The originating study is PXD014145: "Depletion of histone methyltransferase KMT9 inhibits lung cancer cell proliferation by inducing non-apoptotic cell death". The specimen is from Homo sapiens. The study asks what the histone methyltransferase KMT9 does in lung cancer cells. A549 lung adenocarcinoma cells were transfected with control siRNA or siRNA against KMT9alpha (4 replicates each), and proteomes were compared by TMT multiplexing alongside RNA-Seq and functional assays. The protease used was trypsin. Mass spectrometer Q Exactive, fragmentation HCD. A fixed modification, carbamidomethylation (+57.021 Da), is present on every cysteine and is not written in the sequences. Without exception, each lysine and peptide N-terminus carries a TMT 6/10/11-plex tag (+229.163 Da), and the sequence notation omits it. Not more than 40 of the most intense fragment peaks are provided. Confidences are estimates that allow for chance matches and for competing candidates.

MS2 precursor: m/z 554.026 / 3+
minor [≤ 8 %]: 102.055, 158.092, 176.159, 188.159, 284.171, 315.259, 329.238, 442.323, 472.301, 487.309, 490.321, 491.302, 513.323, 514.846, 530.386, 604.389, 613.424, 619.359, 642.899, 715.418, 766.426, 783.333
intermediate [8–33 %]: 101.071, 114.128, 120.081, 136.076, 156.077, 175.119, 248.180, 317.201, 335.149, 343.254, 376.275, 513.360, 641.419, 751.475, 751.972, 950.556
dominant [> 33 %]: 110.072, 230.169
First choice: LKQDLLDK
Confidence: 0.45
Other possibilities: LKEGGLIDK (0.40); none of these (0.15)
Observed mass: 1659.056 Da
Fragment matches (top candidate):
376.275,y1
491.302,y2
604.389,y3
343.254,b1
472.301,b4^2
642.899,b7^2
315.259,a1
101.071,imm(Q)
230.169,whole tag